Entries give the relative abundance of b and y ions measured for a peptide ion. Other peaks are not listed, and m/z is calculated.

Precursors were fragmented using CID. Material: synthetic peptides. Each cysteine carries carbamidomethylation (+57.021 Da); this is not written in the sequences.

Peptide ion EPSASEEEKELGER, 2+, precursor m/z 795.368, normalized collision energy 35
361.183 13 y3
474.267 20 y4
603.310 20 y5
682.320 27 y12(2+)
731.405 100 y6
860.447 13 y7
989.490 13 y8
1205.564 13 y10

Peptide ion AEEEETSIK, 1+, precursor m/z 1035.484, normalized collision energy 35
330.130 24 b3
347.229 13 y3
448.277 83 y4
459.172 23 b4
577.319 84 y5
588.215 53 b5
689.262 34 b6
706.362 65 y6
776.294 39 b7
835.404 100 y7

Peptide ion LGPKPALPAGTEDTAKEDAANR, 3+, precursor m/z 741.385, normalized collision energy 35
282.679 2 b6(2+)
396.261 2 b4
402.204 2 y7(2+)
431.236 17 y4
437.723 3 y8(2+)
488.246 5 y9(2+)
493.313 1 b5
546.263 14 y5
564.350 6 b6
610.281 4 y11(2+)
660.805 2 y12(2+)
675.306 19 y6
677.434 19 b7
689.316 4 y13(2+)
724.834 2 y14(2+)
773.361 40 y15(2+)
774.487 11 b8
803.401 11 y7
829.903 12 y16(2+)
838.946 5 b17(2+)
845.524 4 b9
865.421 4 y17(2+)
874.438 6 y8
896.460 22 b18(2+)
902.546 2 b10
913.948 100 y18(2+)
931.978 2 b19(2+)
967.497 2 b20(2+)
975.485 6 y9
977.995 2 y19(2+)
1003.594 2 b11
1024.518 3 b21(2+)
1026.521 1 y20(2+)
1090.512 5 y10
1132.636 3 b12
1219.555 2 y11
1247.663 3 b13
1377.624 1 y13
1419.748 2 b15
1545.714 2 y15

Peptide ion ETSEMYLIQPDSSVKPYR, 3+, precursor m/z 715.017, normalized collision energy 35
282.169 1 y4(2+)
418.735 4 y7(2+)
435.235 2 y3
447.172 2 b4
476.248 1 y8(2+)
524.775 63 y9(2+)
563.330 2 y4
578.213 4 b5
588.804 58 y10(2+)
645.346 100 y11(2+)
662.398 2 y5
701.888 51 y12(2+)
741.276 4 b6
749.430 1 y6
783.420 74 y13(2+)
836.462 31 y7
848.940 52 y14(2+)
854.360 7 b7
913.461 10 y15(2+)
951.489 3 y8
956.977 37 y16(2+)
967.444 9 b8
984.967 2 b17(2+)
1007.501 1 y17(2+)
1048.542 3 y9
1095.503 3 b9

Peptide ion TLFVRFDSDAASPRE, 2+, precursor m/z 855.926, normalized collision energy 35
362.207 3 b3
401.214 7 y3
483.756 2 b8(2+)
488.246 5 y4
559.283 3 y5
612.306 5 b11(2+)
617.377 7 b5
625.792 3 y11(2+)
630.321 100 y6
675.326 2 y12(2+)
704.349 2 b13(2+)
745.348 4 y7
764.445 4 b6
782.399 18 b14(2+)
832.380 51 y8
879.472 47 b7
947.406 5 y9
1081.531 88 b9
1094.475 10 y10
1152.568 4 b10
1223.605 4 b11
1310.638 10 b12

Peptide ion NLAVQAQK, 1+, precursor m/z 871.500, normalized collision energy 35
275.171 2 y2
299.171 40 b3
346.208 18 y3
398.240 31 b4
474.267 100 y4
526.298 13 b5
573.336 43 y5
597.336 59 b6
644.373 52 y6
725.394 43 b7
757.457 24 y7

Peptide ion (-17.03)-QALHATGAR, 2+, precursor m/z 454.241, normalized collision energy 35
404.225 73 y4
433.219 64 b4
475.262 100 y5
504.257 30 b5
605.304 9 b6
612.321 20 y6
662.326 4 b7
733.363 8 b8

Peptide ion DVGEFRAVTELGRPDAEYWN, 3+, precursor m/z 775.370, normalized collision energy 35
319.140 4 y2
482.203 5 y3
609.312 2 b11(2+)
611.246 2 y4
715.873 21 b13(2+)
725.833 2 y12(2+)
821.913 3 b15(2+)
857.431 8 b16(2+)
894.363 7 y7
921.953 21 b17(2+)
1003.484 51 b18(2+)
1055.503 2 y18(2+)
1096.524 100 b19(2+)
1107.485 1 y9

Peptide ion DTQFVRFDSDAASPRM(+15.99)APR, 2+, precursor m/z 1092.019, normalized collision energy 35
894.447 13 b7
956.436 9 b17(2+)
972.504 65 y9
1004.963 26 b18(2+)
1009.474 87 b8
1034.505 100 y18(2+)
1174.563 39 y11
1211.533 83 b10

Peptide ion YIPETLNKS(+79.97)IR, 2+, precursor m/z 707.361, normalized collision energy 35
277.155 4 b2
288.203 7 y2
455.201 2 y3
456.239 1 y7(2+)
503.250 2 b4
520.760 100 y8(2+)
569.287 81 y9(2+)
604.298 3 b5
620.305 1 b10(2+)
625.829 3 y10(2+)
697.339 6 y5
810.423 1 y6
911.471 2 y7
959.520 4 b8
1040.514 4 y8
1137.566 8 y9
1239.602 1 b10

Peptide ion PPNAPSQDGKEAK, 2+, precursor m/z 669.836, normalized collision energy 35
218.150 16 y2
309.156 26 b3
347.193 19 y3
380.193 67 b4
477.246 13 b5
480.243 55 y9(2+)
496.743 6 b10(2+)
515.762 9 y10(2+)
532.309 100 y5
561.265 61 b11(2+)
564.278 27 b6
572.783 53 y11(2+)
596.783 73 b12(2+)
621.310 68 y12(2+)
647.336 47 y6
692.336 7 b7
807.363 99 b8
864.385 6 b9
959.479 79 y9
992.480 46 b10
1030.516 39 y10
1121.522 45 b11
1144.559 23 y11
1192.559 5 b12
1241.612 4 y12